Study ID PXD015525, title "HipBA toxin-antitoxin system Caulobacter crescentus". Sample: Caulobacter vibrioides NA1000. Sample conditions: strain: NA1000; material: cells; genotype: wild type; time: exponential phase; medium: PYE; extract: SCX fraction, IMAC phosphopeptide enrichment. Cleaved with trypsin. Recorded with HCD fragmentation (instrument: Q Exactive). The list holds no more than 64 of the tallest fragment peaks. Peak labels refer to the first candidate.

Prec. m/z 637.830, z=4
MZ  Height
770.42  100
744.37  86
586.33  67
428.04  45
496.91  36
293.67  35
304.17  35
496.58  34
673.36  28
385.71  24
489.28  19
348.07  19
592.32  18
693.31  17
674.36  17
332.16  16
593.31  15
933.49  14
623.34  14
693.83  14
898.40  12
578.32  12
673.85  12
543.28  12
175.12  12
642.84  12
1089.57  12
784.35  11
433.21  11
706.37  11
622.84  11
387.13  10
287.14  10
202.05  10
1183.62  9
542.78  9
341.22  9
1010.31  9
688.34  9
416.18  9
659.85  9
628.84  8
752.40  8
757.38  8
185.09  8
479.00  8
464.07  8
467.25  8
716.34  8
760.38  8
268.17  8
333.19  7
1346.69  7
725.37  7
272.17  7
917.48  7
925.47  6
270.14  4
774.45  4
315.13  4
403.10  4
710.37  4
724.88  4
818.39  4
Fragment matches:
* 175.12 = y1
* 185.09 = int. PS
* 268.17 = int. PGI
* 293.67 = y6^2
* 304.17 = a2
* 332.16 = b2
* 333.19 = y3
* 385.71 = y8^2
* 433.21 = b3
* 467.25 = y9^2
* 489.28 = y5
* 586.33 = y6
* 673.36 = y7
* 752.40 = y8-H2O
* 770.42 = y8
* 933.49 = y9
* 1089.57 = y11
Ranking:
1. W[Dioxidation]ITPGIVDAHSHLGVYPSPGVSAR	tentative
Precursor neutral mass: 2547.291 Da